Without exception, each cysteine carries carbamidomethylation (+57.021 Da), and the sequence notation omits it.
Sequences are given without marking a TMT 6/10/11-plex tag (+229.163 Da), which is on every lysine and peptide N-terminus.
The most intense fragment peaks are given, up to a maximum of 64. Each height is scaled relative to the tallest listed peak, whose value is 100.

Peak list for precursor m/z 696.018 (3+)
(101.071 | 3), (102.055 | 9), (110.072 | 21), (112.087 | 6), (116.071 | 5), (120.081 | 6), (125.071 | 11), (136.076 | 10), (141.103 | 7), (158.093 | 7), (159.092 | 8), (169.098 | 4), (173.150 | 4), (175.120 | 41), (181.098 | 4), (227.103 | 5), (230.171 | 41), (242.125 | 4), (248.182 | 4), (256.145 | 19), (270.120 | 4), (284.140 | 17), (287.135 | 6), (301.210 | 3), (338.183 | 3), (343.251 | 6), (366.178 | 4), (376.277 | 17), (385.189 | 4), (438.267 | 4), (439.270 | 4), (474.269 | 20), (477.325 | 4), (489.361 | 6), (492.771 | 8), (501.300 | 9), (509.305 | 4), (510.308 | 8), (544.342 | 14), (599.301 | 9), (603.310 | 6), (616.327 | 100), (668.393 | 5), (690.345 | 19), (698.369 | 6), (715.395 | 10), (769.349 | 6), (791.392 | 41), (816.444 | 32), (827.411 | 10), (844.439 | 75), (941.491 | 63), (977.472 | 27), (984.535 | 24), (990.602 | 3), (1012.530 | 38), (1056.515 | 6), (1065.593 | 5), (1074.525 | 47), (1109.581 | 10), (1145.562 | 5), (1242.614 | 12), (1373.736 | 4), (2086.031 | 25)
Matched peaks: 102.055 -> imm. E; 112.087 -> imm. R-NH3; 141.103 -> internal PA-CO; 158.093 -> y1-NH3; 159.092 -> imm. W; 169.098 -> internal PA; 175.120 -> y1; 227.103 -> internal EP; 230.171 -> intact tag; 256.145 -> internal PW-CO; 284.140 -> internal PW; 287.135 -> y2-NH3; 385.189 -> internal PWT; 474.269 -> y4; 501.300 -> b2; 599.301 -> b3-NH3; 603.310 -> y5; 616.327 -> b3; 690.345 -> y6; 698.369 -> b4-NH3; 715.395 -> b4; 791.392 -> y7; 816.444 -> a5; 827.411 -> b5-NH3; 844.439 -> b5; 941.491 -> b6; 977.472 -> y8; 984.535 -> a7; 1012.530 -> b7; 1056.515 -> y9-H2O; 1074.525 -> y9; 1109.581 -> b8; 1145.562 -> y10; 1242.614 -> y11
Sequences that fit: {"RDDVEPAPWTSEGIER": "99%"}
Modifications: only the fixed ones
Molecular formula: C87[13C]4H141N24[15N]O31
Theoretical neutral mass: 2085.0330 Da
Intensity explained: 78%
Bonds covered: 12 of 15
Protein: E3 ubiquitin-protein ligase UHRF2 (UHRF2, Q96PU4)
Species: Homo sapiens
Observed mass: 2085.032 Da

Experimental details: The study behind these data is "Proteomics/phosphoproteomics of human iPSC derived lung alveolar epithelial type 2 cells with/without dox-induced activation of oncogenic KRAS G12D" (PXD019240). Species sampled: Homo sapiens. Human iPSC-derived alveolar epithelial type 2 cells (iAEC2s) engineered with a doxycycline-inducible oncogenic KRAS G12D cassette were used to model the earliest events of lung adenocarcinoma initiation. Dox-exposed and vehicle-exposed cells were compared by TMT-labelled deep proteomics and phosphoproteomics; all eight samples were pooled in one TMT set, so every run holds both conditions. Experimental condition: strain: iPSC line with NKX2-1 GFP and SFTPC tdTomato reporters; material: iPSC-derived alveolar epithelial type 2 cells; genotype: doxycycline-inducible KRAS G12D in AAVS1; extract: whole proteome; tmt mix: doxycycline vs vehicle. Enzyme used for proteolysis: trypsin. The experiment used Q Exactive HF-X as its mass spectrometer. The software merged each recognised isotope cluster into one peak at charge 1.